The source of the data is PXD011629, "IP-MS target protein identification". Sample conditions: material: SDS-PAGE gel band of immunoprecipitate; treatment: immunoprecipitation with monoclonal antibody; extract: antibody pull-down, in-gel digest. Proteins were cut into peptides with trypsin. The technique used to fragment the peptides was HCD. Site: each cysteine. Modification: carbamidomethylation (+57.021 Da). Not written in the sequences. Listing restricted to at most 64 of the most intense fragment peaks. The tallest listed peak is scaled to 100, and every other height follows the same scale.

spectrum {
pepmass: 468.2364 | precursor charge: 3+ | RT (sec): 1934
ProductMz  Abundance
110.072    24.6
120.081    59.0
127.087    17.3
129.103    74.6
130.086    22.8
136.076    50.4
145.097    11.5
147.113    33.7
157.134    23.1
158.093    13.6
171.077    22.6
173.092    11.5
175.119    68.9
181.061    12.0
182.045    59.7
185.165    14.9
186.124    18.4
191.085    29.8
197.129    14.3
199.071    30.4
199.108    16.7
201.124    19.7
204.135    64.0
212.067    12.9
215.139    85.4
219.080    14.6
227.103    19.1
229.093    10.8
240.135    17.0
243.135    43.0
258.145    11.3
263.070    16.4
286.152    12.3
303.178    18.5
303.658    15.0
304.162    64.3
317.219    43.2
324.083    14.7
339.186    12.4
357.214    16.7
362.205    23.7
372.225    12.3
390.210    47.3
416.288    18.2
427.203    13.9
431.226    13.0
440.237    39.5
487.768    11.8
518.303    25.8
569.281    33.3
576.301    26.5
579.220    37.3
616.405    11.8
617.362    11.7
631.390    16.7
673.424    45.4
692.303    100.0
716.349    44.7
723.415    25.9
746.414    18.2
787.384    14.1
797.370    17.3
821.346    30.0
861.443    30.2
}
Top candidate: NNEALDDLKSQR
How sure: 0.99
Could also be: none found
Elemental formula: C56H95N19O23 | Calculated monoisotopic mass: 1401.6848 Da | Error: +1.8 ppm | Bonds covered: 9 of 11 | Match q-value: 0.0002 | From protein: Endoplasmic reticulum junction formation protein lunapark (LNPK, Q9C0E8) | Position in protein: 105-116 | Residues the ladder does not order: E3-A4
Peak annotations: y_1 = 175.119, y_3 = 390.210, y_7 = 861.443, y_4 = 518.303, y_2 = 303.178, y_6 = 746.414, y_5 = 631.390, y_1-NH3 = 158.093, y_7++ = 431.226, b_2-NH3 = 212.067, y_2-NH3 = 286.152, y_8++ = 487.768, b_2 = 229.093